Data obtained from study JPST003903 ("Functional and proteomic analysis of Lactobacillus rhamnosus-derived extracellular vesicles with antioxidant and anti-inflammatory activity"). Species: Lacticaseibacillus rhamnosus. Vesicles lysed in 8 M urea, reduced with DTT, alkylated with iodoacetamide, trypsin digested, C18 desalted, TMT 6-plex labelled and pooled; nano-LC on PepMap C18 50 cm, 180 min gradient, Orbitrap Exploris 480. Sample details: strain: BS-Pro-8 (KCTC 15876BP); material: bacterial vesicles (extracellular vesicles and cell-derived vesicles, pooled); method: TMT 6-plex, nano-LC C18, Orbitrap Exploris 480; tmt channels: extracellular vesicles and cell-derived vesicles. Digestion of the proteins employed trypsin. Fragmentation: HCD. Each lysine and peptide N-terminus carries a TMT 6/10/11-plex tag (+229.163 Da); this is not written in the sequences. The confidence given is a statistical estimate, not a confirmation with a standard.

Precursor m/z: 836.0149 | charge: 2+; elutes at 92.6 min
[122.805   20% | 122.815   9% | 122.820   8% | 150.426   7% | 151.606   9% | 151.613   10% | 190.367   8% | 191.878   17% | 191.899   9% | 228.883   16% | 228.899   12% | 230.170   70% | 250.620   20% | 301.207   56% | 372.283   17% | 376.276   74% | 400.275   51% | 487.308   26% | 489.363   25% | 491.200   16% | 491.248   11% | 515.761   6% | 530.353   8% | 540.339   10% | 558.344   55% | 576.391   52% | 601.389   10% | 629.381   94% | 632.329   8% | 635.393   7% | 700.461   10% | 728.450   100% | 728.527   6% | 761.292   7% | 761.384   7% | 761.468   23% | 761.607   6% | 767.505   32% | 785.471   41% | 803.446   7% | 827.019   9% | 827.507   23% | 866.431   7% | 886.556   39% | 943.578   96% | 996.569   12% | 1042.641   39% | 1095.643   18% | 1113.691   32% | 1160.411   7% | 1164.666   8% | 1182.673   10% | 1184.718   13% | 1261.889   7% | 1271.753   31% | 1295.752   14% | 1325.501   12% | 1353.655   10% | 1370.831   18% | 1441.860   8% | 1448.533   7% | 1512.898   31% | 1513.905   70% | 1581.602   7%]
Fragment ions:
  376.28 y_1
  489.36 y_2
  576.39 y_3
  886.56 y_6
  943.58 y_7
  1042.64 y_8
  1113.69 y_9
  1184.72 y_10
  1271.75 y_11
  1370.83 y_12
  301.21 b_1
  400.28 b_2
  487.31 b_3
  558.34 b_4
  629.38 b_5
  728.45 b_6
  785.47 b_7
  996.57 b_9
  1095.64 b_10
  1182.67 b_11
  1295.75 b_12
  540.34 b_4-H2O
  1164.67 b_11-H2O
  372.28 a_2
  530.35 a_4
  601.39 a_5
  827.51 precursor-NH3(2+)
  230.17 cleaved tag
Candidate: AVSAAVGPNVSIK
Posterior probability: 99%
Could also be: n/a
Molecular formula: C69[13C]8H133N17[15N]2O21
Calculated mass: 1670.0133 Da
Share of listed intensity explained: 69%
Cleavages seen: 11 of 12
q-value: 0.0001
Stretches of unproven order: P8-N9